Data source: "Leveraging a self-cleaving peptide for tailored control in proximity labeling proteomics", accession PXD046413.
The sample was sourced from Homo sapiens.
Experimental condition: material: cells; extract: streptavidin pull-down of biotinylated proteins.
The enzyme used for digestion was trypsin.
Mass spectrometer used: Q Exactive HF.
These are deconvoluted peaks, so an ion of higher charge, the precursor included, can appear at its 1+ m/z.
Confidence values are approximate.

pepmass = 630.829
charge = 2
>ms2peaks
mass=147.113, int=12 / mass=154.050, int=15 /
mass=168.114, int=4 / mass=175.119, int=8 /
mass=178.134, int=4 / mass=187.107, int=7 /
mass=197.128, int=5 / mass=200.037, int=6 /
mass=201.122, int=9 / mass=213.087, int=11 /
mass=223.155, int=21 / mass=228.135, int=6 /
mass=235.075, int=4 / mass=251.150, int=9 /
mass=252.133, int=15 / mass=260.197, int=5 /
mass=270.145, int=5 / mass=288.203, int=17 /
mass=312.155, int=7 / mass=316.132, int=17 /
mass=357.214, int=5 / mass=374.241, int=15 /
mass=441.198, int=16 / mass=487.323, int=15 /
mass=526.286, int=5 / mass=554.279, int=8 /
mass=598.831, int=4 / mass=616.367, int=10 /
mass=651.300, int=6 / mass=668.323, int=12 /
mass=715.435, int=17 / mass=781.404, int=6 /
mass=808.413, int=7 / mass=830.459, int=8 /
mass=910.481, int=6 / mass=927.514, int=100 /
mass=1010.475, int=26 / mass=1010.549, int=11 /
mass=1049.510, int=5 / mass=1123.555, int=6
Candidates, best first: {"VSM(ox)PDVELNLK": "very strong, 99%"}
PTMs: oxidation on M3; Cleavages seen: 9 of 10; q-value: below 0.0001; Measured neutral mass: 1259.643 Da
Marked peaks: 927.514 y8; 715.435 y6; 316.132 b3-H2O; 441.198 PDVE internal; 487.323 y4; 374.241 y3; 147.113 y1; 668.323 PDVELN internal; 213.087 PD internal; 1010.549 y9-CH4SO; 616.367 y5; 554.279 PDVEL internal; 830.459 y7; 312.155 PDV internal; 187.107 b2; 910.481 y8-NH3; 228.135 LN internal; 260.197 y2; 270.145 b3-CH4SO; 357.214 y3-NH3; 235.075 SM(ox) internal; 598.831 p-CH4SO^2